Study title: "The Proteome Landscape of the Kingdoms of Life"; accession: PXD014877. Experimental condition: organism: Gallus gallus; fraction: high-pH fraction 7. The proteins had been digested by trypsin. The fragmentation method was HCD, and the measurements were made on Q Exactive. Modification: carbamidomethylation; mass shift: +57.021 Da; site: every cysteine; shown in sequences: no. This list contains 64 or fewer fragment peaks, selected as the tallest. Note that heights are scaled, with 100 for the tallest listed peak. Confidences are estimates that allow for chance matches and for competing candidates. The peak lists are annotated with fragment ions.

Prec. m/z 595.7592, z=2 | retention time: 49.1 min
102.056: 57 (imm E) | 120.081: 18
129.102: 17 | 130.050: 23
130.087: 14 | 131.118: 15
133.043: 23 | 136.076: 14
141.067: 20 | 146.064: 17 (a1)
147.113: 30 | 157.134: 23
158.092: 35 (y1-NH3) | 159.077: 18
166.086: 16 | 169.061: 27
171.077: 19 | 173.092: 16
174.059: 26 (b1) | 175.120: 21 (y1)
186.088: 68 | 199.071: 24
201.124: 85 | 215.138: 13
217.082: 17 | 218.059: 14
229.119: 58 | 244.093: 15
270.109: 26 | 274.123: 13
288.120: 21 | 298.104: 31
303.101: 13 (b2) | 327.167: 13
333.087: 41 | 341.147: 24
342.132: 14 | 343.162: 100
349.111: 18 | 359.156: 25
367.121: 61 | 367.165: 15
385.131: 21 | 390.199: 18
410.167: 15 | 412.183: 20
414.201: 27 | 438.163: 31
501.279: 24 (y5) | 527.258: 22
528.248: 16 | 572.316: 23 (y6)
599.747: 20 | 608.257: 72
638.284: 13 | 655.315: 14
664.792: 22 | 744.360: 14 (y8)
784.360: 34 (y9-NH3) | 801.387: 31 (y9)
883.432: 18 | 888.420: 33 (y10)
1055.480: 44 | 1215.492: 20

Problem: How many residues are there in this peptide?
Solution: The peptide has 12 residues.

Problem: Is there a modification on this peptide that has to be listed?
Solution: Yes. To report: acetylation on the N-terminus.

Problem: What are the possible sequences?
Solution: [+42.0106]-MESGGDAGTAPR (99%)

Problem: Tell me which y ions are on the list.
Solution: y1, y5, y6, y8, y9 and y10.

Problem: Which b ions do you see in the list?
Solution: b1 and b2.